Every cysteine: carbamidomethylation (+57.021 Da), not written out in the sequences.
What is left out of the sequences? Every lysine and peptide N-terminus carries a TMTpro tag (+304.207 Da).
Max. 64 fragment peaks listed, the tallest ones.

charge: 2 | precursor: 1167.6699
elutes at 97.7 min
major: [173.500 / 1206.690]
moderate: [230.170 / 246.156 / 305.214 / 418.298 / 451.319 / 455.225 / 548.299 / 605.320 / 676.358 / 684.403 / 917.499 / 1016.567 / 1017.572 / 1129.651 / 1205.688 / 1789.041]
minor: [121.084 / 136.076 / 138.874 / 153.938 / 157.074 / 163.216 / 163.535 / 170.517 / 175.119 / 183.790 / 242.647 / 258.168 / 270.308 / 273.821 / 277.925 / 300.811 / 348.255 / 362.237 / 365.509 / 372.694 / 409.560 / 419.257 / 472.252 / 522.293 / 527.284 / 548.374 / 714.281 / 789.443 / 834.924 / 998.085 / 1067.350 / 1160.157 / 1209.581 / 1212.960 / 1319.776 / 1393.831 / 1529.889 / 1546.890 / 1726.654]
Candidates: {"GGEGALQVLPPLVDVIPEAR": "almost certain, 99%"}
Theoretical neutral mass: 2333.3279 Da; Explained intensity: 33%; Backbone bonds with an ion: 13 of 19; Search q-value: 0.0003; Protein: Intraflagellar transport protein 56 (Ift56, Q5U2N8); Residues: 269-288; Observed mass: 2333.325 Da
Ions assigned: 175.119 -> y1+, 246.156 -> y2+, 305.214 -> whole tag, 362.237 -> b1+, 419.257 -> b2+, 455.225 -> y4-NH3+, 472.252 -> y4+, 522.293 -> int(PPLVD), 548.299 -> b3+, 605.320 -> b4+, 676.358 -> b5+, 684.403 -> y6+, 789.443 -> b6+, 917.499 -> b7+, 1016.567 -> b8+, 1129.651 -> b9+, 1205.688 -> y11+

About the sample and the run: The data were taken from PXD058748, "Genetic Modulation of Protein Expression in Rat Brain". The sample was prepared from Rattus norvegicus. Experimental condition: material: whole brain. Proteolysis: trypsin. Acquired on Orbitrap Fusion with HCD.